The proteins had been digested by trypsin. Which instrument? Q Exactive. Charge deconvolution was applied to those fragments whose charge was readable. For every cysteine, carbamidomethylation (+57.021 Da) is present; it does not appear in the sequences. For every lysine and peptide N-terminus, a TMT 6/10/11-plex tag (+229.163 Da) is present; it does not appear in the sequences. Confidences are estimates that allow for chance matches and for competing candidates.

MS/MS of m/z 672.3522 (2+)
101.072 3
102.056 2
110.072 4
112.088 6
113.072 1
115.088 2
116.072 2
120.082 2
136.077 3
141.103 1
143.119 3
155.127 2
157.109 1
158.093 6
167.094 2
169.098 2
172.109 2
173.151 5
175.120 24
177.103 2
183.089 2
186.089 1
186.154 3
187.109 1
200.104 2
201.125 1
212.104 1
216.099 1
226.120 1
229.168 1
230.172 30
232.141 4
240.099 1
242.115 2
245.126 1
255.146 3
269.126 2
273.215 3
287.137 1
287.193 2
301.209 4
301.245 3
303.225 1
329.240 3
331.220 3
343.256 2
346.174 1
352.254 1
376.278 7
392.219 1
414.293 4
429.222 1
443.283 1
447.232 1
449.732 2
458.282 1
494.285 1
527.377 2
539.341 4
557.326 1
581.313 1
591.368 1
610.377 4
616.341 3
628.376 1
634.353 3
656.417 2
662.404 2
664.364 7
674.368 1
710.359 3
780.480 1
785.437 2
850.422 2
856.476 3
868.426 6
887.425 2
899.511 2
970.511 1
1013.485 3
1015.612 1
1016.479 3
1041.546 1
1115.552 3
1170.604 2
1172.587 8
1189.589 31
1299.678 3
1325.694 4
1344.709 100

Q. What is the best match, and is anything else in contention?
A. TYSETGLTSR, confident

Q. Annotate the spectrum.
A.
| m/z | ion |
|---|---|
| 102.06 | Imm-E |
| 112.09 | Imm-R-NH3 |
| 136.08 | Imm-Y |
| 157.11 | y1-H2O |
| 158.09 | y1-NH3 |
| 175.12 | y1 |
| 230.17 | whole tag |
| 245.13 | y2-NH3 |
| 303.23 | a1 |
| 331.22 | b1 |
| 346.17 | y3-NH3 |
| 494.29 | b2 |
| 581.31 | b3 |
| 616.34 | y6-H2O |
| 634.35 | y6 |
| 710.36 | b4 |
| 850.42 | y8 |
| 868.43 | b6 |
| 1013.49 | y9 |